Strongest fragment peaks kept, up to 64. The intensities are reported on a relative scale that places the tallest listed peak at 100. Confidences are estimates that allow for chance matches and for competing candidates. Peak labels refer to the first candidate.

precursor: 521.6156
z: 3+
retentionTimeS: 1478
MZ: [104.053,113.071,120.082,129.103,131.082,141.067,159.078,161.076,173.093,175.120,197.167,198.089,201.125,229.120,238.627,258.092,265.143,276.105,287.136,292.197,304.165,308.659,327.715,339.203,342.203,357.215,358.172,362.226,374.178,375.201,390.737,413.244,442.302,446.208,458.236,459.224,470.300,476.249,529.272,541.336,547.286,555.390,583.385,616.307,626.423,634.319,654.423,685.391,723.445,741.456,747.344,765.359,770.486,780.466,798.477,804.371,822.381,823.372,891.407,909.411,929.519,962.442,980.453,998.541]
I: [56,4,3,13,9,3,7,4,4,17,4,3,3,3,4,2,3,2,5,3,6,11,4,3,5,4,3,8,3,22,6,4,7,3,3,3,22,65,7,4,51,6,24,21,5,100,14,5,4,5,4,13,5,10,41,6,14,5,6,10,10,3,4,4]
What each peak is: 175.120 = y1, 304.165 = y2, 375.201 = y3, 476.249 = y4, 238.627 = y4++, 547.286 = y5, 634.319 = y6, 765.359 = y7, 822.381 = y8, 909.411 = y9, 980.453 = y10, 357.215 = b3, 470.300 = b4, 583.385 = b5, 292.197 = b5++, 654.423 = b6, 327.715 = b6++, 741.456 = b7, 798.477 = b8, 929.519 = b9, 287.136 = y2-NH3, 358.172 = y3-NH3, 458.236 = y4-H2O, 459.224 = y4-NH3, 529.272 = y5-H2O, 265.143 = y5-H2O++, 616.307 = y6-H2O, 308.659 = y6-H2O++, 747.344 = y7-H2O, 374.178 = y7-H2O++, 804.371 = y8-H2O, 891.407 = y9-H2O, 446.208 = y9-H2O++, 962.442 = y10-H2O, 339.203 = b3-H2O, 723.445 = b7-H2O, 362.226 = b7-H2O++, 780.466 = b8-H2O, 390.737 = b8-H2O++, 998.541 = b10-H2O, 442.302 = a4, 555.390 = a5, 626.423 = a6, 770.486 = a8, 131.082 = int AS-CO, 141.067 = int AS-H2O, 159.078 = int AS, 173.093 = int AT, 201.125 = int ID-CO, 229.120 = int ID, 258.092 = int SGM-H2O, 276.105 = int SGM, 342.203 = int IDI, 413.244 = int DIIA, 104.053 = immonium M
Interpretation: KIDIIASGMSATAER
Confidence: 99%
Mods: none
Elemental formula: C65H115N19O23S
Calculated mass: 1561.8134 Da
Cleavages seen: 12 of 14
Source protein: Amino acid ABC transporter substrate-binding protein (C3Y92_06655, A0A4P6HIF3)

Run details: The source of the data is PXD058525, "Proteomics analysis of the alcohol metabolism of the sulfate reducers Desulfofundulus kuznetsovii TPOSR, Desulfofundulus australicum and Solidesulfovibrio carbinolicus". The sample: material: cells; genotype: wild type; treatment: electron donor: methanol; dose: 20 mM; medium: sulfate basal medium with cobalt and vitamin B12; time: mid-exponential phase. Proteins were cut into peptides with trypsin. Fragmentation was carried out by HCD, with Orbitrap Exploris 480 as the instrument.